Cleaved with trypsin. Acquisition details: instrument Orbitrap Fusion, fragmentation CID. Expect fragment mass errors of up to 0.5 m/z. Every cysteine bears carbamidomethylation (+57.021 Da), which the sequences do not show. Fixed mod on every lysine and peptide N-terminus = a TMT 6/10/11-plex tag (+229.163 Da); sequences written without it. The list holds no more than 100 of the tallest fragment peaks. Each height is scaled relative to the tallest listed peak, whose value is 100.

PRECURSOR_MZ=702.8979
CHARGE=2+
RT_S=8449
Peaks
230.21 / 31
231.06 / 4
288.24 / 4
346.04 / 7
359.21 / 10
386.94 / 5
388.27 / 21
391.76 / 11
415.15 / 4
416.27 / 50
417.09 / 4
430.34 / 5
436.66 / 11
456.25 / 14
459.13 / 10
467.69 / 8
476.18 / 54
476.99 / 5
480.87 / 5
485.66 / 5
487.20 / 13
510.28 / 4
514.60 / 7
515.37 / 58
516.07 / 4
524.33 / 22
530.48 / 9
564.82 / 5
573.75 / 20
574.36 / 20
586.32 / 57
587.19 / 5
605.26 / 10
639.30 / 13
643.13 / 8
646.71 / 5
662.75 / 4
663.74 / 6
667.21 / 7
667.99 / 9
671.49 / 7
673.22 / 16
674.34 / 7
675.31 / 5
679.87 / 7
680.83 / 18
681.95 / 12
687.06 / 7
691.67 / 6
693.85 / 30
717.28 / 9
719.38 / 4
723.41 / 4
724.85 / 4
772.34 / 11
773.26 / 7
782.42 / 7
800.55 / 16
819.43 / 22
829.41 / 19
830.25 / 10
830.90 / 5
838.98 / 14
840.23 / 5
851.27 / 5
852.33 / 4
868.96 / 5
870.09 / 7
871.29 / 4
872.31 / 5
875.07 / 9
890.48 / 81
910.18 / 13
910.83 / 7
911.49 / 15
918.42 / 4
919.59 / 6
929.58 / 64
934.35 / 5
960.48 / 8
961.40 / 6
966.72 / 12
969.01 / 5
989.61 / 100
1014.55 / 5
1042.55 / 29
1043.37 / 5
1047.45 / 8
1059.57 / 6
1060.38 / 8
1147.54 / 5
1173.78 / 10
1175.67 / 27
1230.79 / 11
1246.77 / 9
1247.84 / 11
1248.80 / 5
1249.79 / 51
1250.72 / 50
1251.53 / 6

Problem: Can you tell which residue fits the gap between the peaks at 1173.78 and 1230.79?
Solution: The distance between the peaks is 57.01, which fits the residue mass of glycine (G), 57.02.

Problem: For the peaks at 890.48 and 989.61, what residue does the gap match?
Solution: With a residue mass of 99.07, valine (V) matches the gap of 99.13.

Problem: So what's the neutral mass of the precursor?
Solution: Computed: 1403.781 Da. Method: (m/z − 1.00728) × 2.

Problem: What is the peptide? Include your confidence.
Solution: {"WVALTELMGR": "99%"}

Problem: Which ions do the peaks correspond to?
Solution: {"y(4)+": 476.18, "y(5)+": 605.26, "y(7)+": 819.43, "y(8)+": 890.48, "y(9)+": 989.61, "b(1)+": 416.27, "b(2)+": 515.37, "b(3)+": 586.32, "b(5)+": 800.55, "b(6)+": 929.58, "b(7)+": 1042.55, "b(8)+": 1173.78, "b(9)+": 1230.79, "b(5)-H2O+": 782.42, "b(6)-H2O+": 911.49, "a(1)+": 388.27, "a(4)+": 671.49, "p-H2O++": 693.85, "b(1)+ M+1": 417.09, "y(4)+ M+1": 476.99, "b(3)+ M+1": 587.19, "b(7)+ M+1": 1043.37}